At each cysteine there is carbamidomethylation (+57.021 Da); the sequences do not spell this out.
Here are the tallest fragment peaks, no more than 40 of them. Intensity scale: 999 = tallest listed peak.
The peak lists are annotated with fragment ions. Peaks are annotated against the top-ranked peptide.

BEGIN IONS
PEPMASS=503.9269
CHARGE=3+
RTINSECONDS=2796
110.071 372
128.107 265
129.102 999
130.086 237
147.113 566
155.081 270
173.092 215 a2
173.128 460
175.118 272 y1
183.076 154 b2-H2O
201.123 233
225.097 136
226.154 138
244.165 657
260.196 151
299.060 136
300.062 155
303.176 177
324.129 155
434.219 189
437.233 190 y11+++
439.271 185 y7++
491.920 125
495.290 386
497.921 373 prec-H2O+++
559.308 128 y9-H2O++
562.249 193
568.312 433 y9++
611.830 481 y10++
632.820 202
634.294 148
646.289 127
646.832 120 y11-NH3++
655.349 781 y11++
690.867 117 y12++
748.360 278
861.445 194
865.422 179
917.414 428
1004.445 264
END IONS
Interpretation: EASSEELKAAYRR
ID confidence: secure, 99%
PTMs: none
Monoisotopic mass: 1508.7583 Da
Mass error: +0.4 ppm
Backbone bonds with an ion: 6 of 12
Residues the ladder does not order: L7-R12
Probably mixed in: VTPAHSPADAEMGAR, 3+, precursor 503.91. Ions: b2 = 201.123, y3 = 303.176, y4 = 434.219, y6 = 634.294, y9 = 917.414, y10 = 1004.445

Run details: Species in the dataset: Homo sapiens and Mus musculus. The peptides result from digestion with trypsin. The instrument in this experiment was Q Exactive.